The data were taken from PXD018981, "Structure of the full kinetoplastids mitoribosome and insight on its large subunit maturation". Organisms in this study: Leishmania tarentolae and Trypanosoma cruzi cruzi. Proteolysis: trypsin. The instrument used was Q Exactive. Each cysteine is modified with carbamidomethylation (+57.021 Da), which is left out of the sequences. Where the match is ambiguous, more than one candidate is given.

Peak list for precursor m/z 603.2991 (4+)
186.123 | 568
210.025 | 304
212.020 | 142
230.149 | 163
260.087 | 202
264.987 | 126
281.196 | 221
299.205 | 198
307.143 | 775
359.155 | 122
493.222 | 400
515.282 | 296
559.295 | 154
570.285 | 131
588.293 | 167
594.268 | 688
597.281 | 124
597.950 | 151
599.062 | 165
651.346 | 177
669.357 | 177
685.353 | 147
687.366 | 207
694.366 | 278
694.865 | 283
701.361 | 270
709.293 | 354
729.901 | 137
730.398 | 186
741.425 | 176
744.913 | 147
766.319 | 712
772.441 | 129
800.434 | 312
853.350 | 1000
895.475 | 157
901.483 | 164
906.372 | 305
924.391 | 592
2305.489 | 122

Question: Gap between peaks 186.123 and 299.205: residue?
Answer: The match is leucine or isoleucine (L/I): gap 113.082, residue mass 113.084.

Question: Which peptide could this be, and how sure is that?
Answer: GKISEWVTKVGDSVASGDTWCK (prob. 99%)

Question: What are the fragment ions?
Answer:
ion	m/z
y_2	307.14
y_3	493.22
y_4	594.27
y_5	709.29
y_6	766.32
y_7	853.35
y_8	924.39
b_2	186.12
b_3	299.21
b_5	515.28
b_6	701.36
b_7	800.43
b_8	901.48
b_13++	694.37
y_8-H2O	906.37
b_3-H2O	281.20
b_13-H2O++	685.35
int TK	230.15
int GDS	260.09
int VGDS	359.16
b_13++ iso1	694.87

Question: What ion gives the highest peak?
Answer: The peak at m/z 853.350 is assigned to y_7, which represents the last 7 residues (SGDTWCK), charge 1+.

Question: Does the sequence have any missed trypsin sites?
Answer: The peptide has 2, after K2 and K9.